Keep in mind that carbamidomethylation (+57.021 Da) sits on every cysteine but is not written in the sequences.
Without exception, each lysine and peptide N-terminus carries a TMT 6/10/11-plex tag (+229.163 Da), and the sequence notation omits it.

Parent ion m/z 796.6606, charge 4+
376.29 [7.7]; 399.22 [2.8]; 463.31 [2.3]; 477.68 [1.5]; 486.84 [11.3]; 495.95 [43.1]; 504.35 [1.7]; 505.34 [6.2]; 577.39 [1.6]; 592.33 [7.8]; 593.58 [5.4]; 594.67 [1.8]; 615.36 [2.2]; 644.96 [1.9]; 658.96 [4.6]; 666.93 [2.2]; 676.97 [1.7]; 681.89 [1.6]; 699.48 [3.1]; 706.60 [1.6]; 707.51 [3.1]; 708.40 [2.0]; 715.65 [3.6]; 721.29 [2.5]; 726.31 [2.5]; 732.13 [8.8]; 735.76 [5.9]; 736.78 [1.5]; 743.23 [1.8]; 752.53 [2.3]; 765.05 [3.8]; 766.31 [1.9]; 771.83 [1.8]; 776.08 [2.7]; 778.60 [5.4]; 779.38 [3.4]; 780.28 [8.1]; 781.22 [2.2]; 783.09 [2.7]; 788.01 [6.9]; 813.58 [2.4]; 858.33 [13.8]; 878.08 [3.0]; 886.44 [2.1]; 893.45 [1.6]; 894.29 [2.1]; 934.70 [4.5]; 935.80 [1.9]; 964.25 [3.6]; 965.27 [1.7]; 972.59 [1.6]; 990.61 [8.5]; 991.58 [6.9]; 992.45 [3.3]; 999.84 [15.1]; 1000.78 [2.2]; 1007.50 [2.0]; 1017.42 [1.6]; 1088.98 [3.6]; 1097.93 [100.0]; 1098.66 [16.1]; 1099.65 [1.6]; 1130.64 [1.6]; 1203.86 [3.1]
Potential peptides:
  M[Oxidation]ISEGLDPDLLERPDAPVPDGESEK | 0.99
PTMs: oxidation on M1
Elemental formula: C131[13C]8H225N31[15N]2O49S
Calculated mass: 3182.6059 Da
Precursor mass error: +2.3 ppm
Cleavages seen: 12 of 24
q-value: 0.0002
Source protein: WASH complex subunit 3 (WASHC3, Q9Y3C0)
Location: 156-180
Protein's organism: Homo sapiens
Residues whose order the peaks leave open: M1-D7, P8-L10, P14-D15, P17-V18, P19-D20, G21-E22
Peak annotations: 1097.93 b18(2+), 495.95 y7(2+), 999.84 b16(2+), 858.33 b13(2+), 732.13 y18(3+), 990.61 y7, 780.28 b12(2+), 592.33 y3, 376.29 y1, 505.34 y2, 778.60 y5, 934.70 y15(2+), 964.25 b15(2+), 878.08 y14(2+), 813.58 y13(2+)

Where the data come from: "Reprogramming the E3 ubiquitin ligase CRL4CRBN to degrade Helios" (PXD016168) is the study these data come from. The sample comes from Homo sapiens. Sample details: run type: fraction series; strain: Jurkat; material: cells; health: T-cell acute lymphoblastic leukemia cell line; time: 4 hours; tmt channels: vehicle (DMSO) x3, ALV1 1 µM, ALV2 1 µM; fraction: 24. The proteins had been digested by trypsin. Mass spectrometer: Orbitrap Fusion Lumos. Fragmentation method: CID. Expect fragment mass errors of up to 0.5 m/z.